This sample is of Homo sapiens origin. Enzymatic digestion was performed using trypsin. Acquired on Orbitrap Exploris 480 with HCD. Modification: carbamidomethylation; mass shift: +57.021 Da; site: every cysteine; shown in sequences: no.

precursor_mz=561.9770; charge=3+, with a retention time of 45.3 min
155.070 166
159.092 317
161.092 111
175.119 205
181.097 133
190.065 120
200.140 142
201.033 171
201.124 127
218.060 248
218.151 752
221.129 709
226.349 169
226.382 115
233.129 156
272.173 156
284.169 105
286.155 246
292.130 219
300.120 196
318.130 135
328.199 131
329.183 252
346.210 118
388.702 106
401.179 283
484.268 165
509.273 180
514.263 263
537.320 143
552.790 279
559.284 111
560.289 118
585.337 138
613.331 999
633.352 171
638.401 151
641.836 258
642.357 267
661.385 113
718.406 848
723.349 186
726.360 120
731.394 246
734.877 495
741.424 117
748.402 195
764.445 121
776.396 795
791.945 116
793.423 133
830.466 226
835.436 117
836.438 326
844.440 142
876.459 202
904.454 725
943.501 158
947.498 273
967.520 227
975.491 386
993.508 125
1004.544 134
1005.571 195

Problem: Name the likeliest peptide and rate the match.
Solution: TFNVRPEVVQEIPR
Posterior probability: 99%

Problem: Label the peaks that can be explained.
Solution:
mz,ion
175.119,y1
221.129,a2
272.173,y2
641.836,b11-NH3^2+
642.357,y5
661.385,y11^2+
718.406,y12^2+
741.424,y6
791.945,y13^2+
844.440,b7
943.501,b8

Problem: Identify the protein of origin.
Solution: Kinase suppressor of Ras 1 (KSR1, Q8IVT5), residues 115 to 128.

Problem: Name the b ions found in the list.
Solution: b7 and b8.

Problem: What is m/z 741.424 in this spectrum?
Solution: Assignment for m/z 741.424: y6, i.e. the last 6 residues (VQEIPR), charge 1+.

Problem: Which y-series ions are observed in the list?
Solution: y1, y2, y5, y6, y11, y12 and y13.